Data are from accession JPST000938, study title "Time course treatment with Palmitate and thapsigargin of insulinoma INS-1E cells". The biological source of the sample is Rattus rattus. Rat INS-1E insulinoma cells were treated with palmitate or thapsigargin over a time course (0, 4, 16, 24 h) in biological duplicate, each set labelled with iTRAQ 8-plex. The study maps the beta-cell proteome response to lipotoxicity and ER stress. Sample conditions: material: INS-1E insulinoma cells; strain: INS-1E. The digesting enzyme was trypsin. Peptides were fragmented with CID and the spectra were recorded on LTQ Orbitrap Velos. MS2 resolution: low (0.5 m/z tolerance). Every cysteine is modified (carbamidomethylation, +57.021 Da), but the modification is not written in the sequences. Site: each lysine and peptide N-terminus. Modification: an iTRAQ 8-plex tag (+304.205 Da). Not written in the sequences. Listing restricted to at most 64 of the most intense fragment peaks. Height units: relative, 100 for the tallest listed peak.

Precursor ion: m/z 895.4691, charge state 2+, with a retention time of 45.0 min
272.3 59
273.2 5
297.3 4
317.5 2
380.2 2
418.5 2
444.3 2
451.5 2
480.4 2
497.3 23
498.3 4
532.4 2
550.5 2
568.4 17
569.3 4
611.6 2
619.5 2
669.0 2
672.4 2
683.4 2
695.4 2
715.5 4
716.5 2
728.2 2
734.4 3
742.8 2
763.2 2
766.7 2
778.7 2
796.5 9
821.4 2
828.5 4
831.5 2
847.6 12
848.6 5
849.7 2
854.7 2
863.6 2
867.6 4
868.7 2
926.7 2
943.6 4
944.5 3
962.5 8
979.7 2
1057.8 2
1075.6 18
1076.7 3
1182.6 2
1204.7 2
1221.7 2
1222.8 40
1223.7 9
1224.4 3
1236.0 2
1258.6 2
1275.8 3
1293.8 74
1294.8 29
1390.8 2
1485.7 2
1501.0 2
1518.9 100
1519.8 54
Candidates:
#1 NLSDIDLM[+15.9949]APQPGV: very strong
PTMs: oxidation on M8 | Formula: C70[13C]7H128N19[15N]O26S | Mass error: +0.1 ppm | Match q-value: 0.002
Matched peaks: y3 (272.3), y5-NH3 (480.4), y5 (497.3), y5 13C (498.3), b2 (532.4), y6 (568.4), y6 13C (569.3), b3 (619.5), y7 (715.5), b4 (734.4), y8 (828.5), b5 (847.6), b5 13C (848.6), y9 (943.6), b6 (962.5), b7 (1075.6), b7 13C (1076.7), b8-H2O (1204.7), b8 (1222.8), b8 13C (1223.7), y12 (1258.6), b9-H2O (1275.8), b9 (1293.8), b9 13C (1294.8), b10 (1390.8), b11-H2O (1501.0), b11 (1518.9), b11 13C (1519.8)